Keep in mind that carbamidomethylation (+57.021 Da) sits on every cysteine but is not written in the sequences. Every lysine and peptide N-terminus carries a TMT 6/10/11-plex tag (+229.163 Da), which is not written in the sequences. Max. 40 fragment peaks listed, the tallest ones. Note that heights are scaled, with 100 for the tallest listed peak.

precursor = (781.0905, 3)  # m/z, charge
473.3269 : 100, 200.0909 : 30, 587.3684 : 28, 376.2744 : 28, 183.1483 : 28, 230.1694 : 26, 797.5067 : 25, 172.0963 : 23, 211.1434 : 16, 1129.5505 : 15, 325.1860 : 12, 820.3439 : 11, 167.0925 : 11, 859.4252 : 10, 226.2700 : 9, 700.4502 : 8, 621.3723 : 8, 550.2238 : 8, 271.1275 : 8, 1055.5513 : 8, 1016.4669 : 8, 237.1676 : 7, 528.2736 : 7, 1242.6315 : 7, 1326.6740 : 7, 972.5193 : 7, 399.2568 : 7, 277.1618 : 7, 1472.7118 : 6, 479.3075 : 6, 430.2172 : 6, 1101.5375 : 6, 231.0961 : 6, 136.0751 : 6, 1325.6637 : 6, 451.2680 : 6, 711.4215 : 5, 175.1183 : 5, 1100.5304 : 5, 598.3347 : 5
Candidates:
  LKQEFHYIEEDLYR: high
PTMs: only the fixed ones
Calculated mass: 2340.2520 Da
Precursor error: -1.0 ppm
Explained intensity: 13%
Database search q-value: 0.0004
Precursor neutral mass: 2340.250 Da
Stretches of unproven order: L1-E4, F5-H6, Y7-D11, L12-Y13
Matched peaks: 175.12 -> y1, 451.27 -> y3, 1100.53 -> y8, 479.31 -> b4++, 621.37 -> b6++, 136.08 -> imm Y, 230.17 -> tag ion, 1101.54 -> y8 M+1

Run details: The biological material was derived from Homo sapiens. Recorded for this sample: strain: SaOS-2; material: osteosarcoma cells; tmt mix: MST4 overexpression and empty vector control, three replicates each. The protease used was trypsin. For these measurements the instrument was Orbitrap Fusion and fragmentation was done by HCD.